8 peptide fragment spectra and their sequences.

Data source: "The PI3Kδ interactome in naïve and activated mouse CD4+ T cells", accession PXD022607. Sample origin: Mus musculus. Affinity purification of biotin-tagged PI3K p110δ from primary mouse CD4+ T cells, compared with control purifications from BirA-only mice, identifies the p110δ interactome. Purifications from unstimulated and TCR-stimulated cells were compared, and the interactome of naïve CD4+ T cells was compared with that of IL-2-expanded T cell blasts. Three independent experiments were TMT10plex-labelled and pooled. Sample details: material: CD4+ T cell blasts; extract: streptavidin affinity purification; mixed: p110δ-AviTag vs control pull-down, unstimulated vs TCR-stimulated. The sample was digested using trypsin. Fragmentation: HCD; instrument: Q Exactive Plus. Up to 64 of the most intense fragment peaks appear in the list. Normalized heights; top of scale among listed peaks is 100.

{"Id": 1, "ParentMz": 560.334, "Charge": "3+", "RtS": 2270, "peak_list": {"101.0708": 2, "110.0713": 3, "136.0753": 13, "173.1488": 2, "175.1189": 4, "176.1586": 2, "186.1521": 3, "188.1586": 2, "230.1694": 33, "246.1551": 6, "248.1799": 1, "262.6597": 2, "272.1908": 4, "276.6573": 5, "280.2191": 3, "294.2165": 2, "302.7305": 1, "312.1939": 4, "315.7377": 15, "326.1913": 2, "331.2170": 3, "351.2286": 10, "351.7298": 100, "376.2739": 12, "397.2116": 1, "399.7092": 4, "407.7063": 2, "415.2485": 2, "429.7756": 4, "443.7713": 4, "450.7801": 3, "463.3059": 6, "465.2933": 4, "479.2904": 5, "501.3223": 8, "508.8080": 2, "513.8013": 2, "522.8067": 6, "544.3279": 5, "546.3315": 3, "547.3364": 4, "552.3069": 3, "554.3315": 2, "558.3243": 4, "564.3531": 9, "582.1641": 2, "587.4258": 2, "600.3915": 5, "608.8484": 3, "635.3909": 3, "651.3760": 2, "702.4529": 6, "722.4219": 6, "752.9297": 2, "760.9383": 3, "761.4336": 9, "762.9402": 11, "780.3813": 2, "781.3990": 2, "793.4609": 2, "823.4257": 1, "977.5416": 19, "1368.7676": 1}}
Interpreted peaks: {"376.2739": "y(1) +K[+229.1629]", "463.3059": "y(2) +S", "564.3531": "y(3) +T", "635.3909": "y(4) +A", "722.4219": "y(5) +S", "793.4609": "y(6) +A", "977.5416": "y(8) +PS", "587.4258": "b(1) +[+229.1629]-K[+229.1629]", "294.2165": "b(1)(2+)", "702.4529": "b(2) +D", "351.7298": "b(2)(2+)", "443.7713": "b(4)(2+) +PS", "479.2904": "b(5)(2+) +A", "522.8067": "b(6)(2+) +S", "558.3243": "b(7)(2+) +A", "608.8484": "b(8)(2+) +T", "513.8013": "b(6)-H2O(2+)", "554.3315": "p-H2O(3+)", "230.1694": "whole tag"}
Proposed peptides:
1) [+229.1629]-K[+229.1629]DPSASATSK[+229.1629] (confident, 99%)
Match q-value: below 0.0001

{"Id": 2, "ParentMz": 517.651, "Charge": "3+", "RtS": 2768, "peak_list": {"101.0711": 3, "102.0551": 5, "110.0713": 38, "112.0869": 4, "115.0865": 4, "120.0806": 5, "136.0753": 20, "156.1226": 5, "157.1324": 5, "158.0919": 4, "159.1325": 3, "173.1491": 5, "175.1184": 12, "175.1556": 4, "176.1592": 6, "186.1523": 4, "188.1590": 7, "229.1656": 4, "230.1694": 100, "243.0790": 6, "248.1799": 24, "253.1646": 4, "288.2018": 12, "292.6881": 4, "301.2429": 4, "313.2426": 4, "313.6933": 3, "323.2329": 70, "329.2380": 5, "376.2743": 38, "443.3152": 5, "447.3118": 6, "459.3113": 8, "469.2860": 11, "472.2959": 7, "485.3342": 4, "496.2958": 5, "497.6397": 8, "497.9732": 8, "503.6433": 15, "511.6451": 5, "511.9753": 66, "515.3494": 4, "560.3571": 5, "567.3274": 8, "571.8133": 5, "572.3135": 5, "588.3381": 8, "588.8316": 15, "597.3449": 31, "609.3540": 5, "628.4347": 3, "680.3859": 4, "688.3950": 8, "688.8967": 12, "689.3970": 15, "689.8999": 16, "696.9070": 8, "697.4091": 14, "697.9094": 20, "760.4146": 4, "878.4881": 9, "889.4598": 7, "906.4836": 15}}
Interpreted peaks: {"376.2743": "y(1) +K[+229.1629]", "323.2329": "y(3)(2+) +LR", "469.2860": "y(5)(2+) +YE", "329.2380": "b(1) +[+229.1629]-V", "485.3342": "b(2) +R", "906.4836": "b(5) +EYE", "588.3381": "b(7)(2+) +LR", "515.3494": "y(2)-NH3", "628.4347": "y(3)-NH3", "760.4146": "b(4)-NH3", "889.4598": "b(5)-NH3", "301.2429": "a(1)", "878.4881": "a(5)", "511.6451": "p-H2O(3+)", "511.9753": "p-NH3(3+)", "102.0551": "Imm-E", "112.0869": "Imm-R-NH3", "136.0753": "Imm-Y", "230.1694": "whole tag"}
Proposed peptides:
1) [+229.1629]-VREYELRK[+229.1629] (fairly confident, 95%)
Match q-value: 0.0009 | Protein: Large ribosomal subunit protein uL5 (Rpl11, Q9CXW4) | Location: 89-96

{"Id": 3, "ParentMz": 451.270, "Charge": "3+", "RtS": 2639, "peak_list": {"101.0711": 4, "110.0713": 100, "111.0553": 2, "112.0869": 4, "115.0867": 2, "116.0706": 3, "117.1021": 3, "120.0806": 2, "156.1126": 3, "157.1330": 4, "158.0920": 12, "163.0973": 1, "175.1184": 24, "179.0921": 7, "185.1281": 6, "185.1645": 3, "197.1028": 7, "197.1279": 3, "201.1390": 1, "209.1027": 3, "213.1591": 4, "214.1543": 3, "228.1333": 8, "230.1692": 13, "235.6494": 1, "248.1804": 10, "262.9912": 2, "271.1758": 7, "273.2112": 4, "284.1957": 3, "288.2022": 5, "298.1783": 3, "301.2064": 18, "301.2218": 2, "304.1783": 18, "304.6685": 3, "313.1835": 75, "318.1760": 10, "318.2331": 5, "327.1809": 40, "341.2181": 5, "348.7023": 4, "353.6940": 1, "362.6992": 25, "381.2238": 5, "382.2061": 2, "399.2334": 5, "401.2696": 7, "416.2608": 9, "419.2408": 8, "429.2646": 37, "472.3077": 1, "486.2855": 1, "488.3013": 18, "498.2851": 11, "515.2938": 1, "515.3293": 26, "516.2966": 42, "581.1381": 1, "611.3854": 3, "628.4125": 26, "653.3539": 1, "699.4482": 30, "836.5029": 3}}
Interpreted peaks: {"175.1184": "y(1) +R", "288.2022": "y(2) +L", "416.2608": "y(3) +Q", "515.3293": "y(4) +V", "628.4125": "y(5) +L", "699.4482": "y(6) +A", "836.5029": "y(7) +H", "301.2064": "b(1) +[+229.1629]-A", "429.2646": "b(2) +Q", "516.2966": "b(3) +S", "653.3539": "b(4) +H", "327.1809": "b(4)(2+)", "362.6992": "b(5)(2+) +A", "419.2408": "b(6)(2+) +L", "158.0920": "y(1)-NH3", "271.1758": "y(2)-NH3", "399.2334": "y(3)-NH3", "611.3854": "y(5)-NH3", "498.2851": "b(3)-H2O", "318.1760": "b(4)-H2O(2+)", "353.6940": "b(5)-H2O(2+)", "273.2112": "a(1)", "401.2696": "a(2)", "488.3013": "a(3)", "157.1330": "AL-CO internal", "185.1281": "AL internal", "185.1645": "LV-CO internal", "209.1027": "HA internal", "213.1591": "LV internal", "228.1333": "VQ internal", "284.1957": "ALV internal", "341.2181": "LVQ internal", "101.0711": "Imm-Q", "110.0713": "Imm-H", "112.0869": "Imm-R-NH3", "230.1692": "whole tag"}
Proposed peptides:
1) [+229.1629]-AQSHALVQLR (confident, 99%)
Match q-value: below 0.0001 | Protein: G-patch domain and KOW motifs-containing protein (Gpkow, Q56A08) | Location: 454-463

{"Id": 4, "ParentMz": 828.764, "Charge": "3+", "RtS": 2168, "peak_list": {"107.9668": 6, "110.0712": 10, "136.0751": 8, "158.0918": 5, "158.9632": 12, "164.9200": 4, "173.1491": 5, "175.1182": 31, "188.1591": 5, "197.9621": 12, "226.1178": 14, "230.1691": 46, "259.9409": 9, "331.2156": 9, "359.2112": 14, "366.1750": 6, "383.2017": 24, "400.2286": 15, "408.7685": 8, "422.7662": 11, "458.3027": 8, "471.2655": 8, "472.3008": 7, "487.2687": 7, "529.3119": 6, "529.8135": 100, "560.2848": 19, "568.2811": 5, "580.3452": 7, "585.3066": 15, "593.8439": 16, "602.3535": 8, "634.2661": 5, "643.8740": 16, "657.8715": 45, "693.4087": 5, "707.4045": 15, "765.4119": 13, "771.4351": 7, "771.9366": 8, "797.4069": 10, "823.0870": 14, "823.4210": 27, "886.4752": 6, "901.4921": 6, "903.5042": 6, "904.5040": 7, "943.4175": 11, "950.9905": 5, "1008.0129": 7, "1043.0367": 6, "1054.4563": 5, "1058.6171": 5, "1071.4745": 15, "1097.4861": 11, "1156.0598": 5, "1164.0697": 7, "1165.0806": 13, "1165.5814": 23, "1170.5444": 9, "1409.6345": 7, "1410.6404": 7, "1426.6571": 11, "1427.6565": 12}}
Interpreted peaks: {"175.1182": "y(1) +R", "400.2286": "y(3) +PQ", "471.2655": "y(4) +A", "585.3066": "y(5) +N", "943.4175": "y(8) +DNE", "1071.4745": "y(9) +Q", "1170.5444": "y(10) +V", "1426.6571": "y(12) +QQ", "359.2112": "b(1) +[+229.1629]-E", "487.2687": "b(2) +Q", "422.7662": "b(3)(2+) +K[+229.1629]", "472.3008": "b(4)(2+) +V", "1058.6171": "b(5) +D", "529.8135": "b(5)(2+)", "593.8439": "b(6)(2+) +Q", "657.8715": "b(7)(2+) +Q", "707.4045": "b(8)(2+) +V", "771.4351": "b(9)(2+) +Q", "1043.0367": "b(14)(2+)", "158.0918": "y(1)-NH3", "383.2017": "y(3)-NH3", "568.2811": "y(5)-NH3", "1054.4563": "y(9)-NH3", "1409.6345": "y(12)-NH3", "331.2156": "a(1)", "823.0870": "p-NH3(3+)", "226.1178": "PQ internal", "230.1691": "whole tag", "771.9366": "b(9)(2+) iso1", "823.4210": "p-NH3(3+) iso1", "1410.6404": "y(12)-NH3 iso1", "1427.6565": "y(12) iso1"}
Proposed peptides:
1) [+229.1629]-EQK[+229.1629]VDQQVQDNENAPQR (confident, 99%)
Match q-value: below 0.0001 | Protein: Proliferation marker protein Ki-67 (Mki67, E9PVX6) | Location: 851-867

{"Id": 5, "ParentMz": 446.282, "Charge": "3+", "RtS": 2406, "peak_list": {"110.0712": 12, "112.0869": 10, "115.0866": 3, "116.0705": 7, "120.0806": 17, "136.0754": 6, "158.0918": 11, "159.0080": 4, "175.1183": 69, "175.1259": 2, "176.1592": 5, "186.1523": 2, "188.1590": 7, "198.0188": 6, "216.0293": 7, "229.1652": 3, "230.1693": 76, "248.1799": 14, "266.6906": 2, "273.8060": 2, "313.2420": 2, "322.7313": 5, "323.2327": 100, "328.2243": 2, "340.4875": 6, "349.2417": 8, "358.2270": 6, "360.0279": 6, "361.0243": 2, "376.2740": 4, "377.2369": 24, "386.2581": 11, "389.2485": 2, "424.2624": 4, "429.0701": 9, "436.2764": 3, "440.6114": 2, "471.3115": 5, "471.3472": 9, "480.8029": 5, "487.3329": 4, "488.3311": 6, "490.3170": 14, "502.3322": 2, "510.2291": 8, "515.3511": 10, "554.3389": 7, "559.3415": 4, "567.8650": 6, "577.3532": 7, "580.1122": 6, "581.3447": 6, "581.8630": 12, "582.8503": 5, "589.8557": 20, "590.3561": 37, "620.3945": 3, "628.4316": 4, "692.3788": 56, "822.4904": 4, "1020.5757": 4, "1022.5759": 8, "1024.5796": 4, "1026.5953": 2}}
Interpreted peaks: {"175.1183": "y(1) +R", "266.6906": "y(2)(2+) +K[+229.1629]", "323.2327": "y(3)(2+) +L", "424.2624": "y(5)(2+) +SD", "480.8029": "y(6)(2+) +L", "377.2369": "b(1) +[+229.1629]-F", "490.3170": "b(2) +L", "577.3532": "b(3) +S", "692.3788": "b(4) +D", "581.8630": "b(6)(2+) +LK[+229.1629]", "158.0918": "y(1)-NH3", "515.3511": "y(2)-NH3", "628.4316": "y(3)-NH3", "559.3415": "b(3)-H2O", "349.2417": "a(1)", "471.3472": "LK[+229.1629] internal", "112.0869": "Imm-R-NH3", "120.0806": "Imm-F", "230.1693": "whole tag"}
Proposed peptides:
1) [+229.1629]-FLSDLK[+229.1629]R (confident, 99%)
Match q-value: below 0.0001

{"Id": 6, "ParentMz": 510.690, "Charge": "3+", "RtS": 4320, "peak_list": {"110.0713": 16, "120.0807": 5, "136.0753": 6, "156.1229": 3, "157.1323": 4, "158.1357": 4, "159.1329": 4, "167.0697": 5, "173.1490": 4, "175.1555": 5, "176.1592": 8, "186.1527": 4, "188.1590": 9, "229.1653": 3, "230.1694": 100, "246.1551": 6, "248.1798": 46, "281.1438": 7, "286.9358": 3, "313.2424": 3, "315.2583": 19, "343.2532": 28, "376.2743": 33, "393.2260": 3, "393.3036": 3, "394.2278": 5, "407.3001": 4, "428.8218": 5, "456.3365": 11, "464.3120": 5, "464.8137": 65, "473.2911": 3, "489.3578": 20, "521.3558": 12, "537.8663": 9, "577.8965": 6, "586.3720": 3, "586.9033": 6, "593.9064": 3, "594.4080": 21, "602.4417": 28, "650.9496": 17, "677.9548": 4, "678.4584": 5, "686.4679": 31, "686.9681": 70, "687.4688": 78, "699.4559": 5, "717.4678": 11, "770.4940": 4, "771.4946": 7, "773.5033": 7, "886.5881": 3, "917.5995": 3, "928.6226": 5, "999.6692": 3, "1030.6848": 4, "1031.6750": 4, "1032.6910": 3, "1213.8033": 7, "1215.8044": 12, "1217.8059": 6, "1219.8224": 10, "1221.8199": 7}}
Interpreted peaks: {"376.2743": "y(1) +K[+229.1629]", "489.3578": "y(2) +L", "602.4417": "y(3) +I", "717.4678": "y(4) +D", "537.8663": "y(5)(2+) +K[+229.1629]", "594.4080": "y(6)(2+) +I", "343.2532": "b(1) +[+229.1629]-I", "456.3365": "b(2) +I", "407.3001": "b(3)(2+) +K[+229.1629]", "928.6226": "b(4) +D", "464.8137": "b(4)(2+)", "521.3558": "b(5)(2+) +I", "577.8965": "b(6)(2+) +L", "699.4559": "y(4)-H2O", "315.2583": "a(1)", "586.3720": "IK[+229.1629]D internal", "230.1694": "whole tag"}
Proposed peptides:
1) [+229.1629]-IIK[+229.1629]DILK[+229.1629] (confident, 99%)
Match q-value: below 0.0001

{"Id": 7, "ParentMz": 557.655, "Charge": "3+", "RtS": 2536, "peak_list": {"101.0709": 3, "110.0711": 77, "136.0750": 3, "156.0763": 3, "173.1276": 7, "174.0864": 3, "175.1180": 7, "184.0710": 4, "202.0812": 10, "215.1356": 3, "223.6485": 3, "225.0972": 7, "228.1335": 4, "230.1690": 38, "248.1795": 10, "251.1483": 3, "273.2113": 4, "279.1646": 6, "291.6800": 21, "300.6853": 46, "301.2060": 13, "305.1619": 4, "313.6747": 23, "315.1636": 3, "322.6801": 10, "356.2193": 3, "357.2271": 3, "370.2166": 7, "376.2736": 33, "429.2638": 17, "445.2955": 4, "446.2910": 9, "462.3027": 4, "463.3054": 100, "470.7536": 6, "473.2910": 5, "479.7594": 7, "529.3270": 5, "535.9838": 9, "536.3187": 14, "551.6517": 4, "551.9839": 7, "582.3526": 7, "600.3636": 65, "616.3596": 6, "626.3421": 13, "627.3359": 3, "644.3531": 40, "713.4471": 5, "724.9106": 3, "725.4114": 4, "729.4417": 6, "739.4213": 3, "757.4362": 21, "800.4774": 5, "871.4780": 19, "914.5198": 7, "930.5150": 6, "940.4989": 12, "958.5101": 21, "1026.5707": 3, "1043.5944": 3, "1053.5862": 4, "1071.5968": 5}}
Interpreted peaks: {"376.2736": "y(1) +K[+229.1629]", "463.3054": "y(2) +S", "600.3636": "y(3) +H", "300.6853": "y(3)(2+)", "713.4471": "y(4) +I", "357.2271": "y(4)(2+)", "800.4774": "y(5) +S", "914.5198": "y(6) +N", "301.2060": "b(1) +[+229.1629]-A", "429.2638": "b(2) +Q", "644.3531": "b(4) +QS", "757.4362": "b(5) +L", "871.4780": "b(6) +N", "958.5101": "b(7) +S", "1071.5968": "b(8) +I", "445.2955": "y(2)-H2O", "582.3526": "y(3)-H2O", "291.6800": "y(3)-H2O(2+)", "626.3421": "b(4)-H2O", "739.4213": "b(5)-H2O", "940.4989": "b(7)-H2O", "1053.5862": "b(8)-H2O", "273.2113": "a(1)", "529.3270": "a(3)", "616.3596": "a(4)", "729.4417": "a(5)", "930.5150": "a(7)", "1043.5944": "a(8)", "551.6517": "p-H2O(3+)", "551.9839": "p-NH3(3+)", "174.0864": "NS-CO internal", "184.0710": "NS-H2O internal", "202.0812": "NS internal", "225.0972": "HS internal", "228.1335": "LN internal", "251.1483": "IH internal", "315.1636": "SLN internal", "101.0709": "Imm-Q", "110.0711": "Imm-H", "230.1690": "whole tag"}
Proposed peptides:
1) [+229.1629]-AQQSLNSIHSK[+229.1629] (confident, 99%)
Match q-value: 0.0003

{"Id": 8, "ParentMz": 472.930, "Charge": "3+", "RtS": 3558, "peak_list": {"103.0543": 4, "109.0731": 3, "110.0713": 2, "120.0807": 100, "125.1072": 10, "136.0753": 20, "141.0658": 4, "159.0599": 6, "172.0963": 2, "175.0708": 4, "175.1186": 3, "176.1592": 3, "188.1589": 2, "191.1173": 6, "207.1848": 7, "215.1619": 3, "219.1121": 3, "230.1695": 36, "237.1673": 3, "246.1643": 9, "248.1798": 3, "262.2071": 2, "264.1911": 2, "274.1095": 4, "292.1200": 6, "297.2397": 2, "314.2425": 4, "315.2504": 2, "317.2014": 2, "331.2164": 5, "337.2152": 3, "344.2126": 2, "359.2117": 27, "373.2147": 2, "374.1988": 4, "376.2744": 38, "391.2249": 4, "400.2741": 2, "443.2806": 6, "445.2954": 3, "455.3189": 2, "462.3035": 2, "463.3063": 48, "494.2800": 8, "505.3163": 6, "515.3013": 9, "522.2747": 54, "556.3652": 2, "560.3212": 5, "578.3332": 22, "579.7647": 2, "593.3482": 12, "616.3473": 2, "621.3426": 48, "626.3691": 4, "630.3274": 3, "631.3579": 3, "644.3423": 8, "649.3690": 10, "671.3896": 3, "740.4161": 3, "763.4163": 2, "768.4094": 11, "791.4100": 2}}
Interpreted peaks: {"376.2744": "y(1) +K[+229.1629]", "463.3063": "y(2) +S", "578.3332": "y(3) +D", "649.3690": "y(4) +A", "359.2117": "b(1) +[+229.1629]-E", "522.2747": "b(2) +Y", "621.3426": "b(3) +V", "768.4094": "b(4) +F", "445.2954": "y(2)-H2O", "560.3212": "y(3)-H2O", "631.3579": "y(4)-H2O", "331.2164": "a(1)", "494.2800": "a(2)", "593.3482": "a(3)", "740.4161": "a(4)", "191.1173": "FA-CO internal", "219.1121": "FA internal", "120.0807": "Imm-F", "136.0753": "Imm-Y", "230.1695": "whole tag"}
Proposed peptides:
1) [+229.1629]-EYVFADSK[+229.1629] (confident, 99%)
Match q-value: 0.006 | Protein: Phosphatidylinositol 3,4,5-trisphosphate 5-phosphatase 1 (Inpp5d, Q9ES52) | Location: 375-382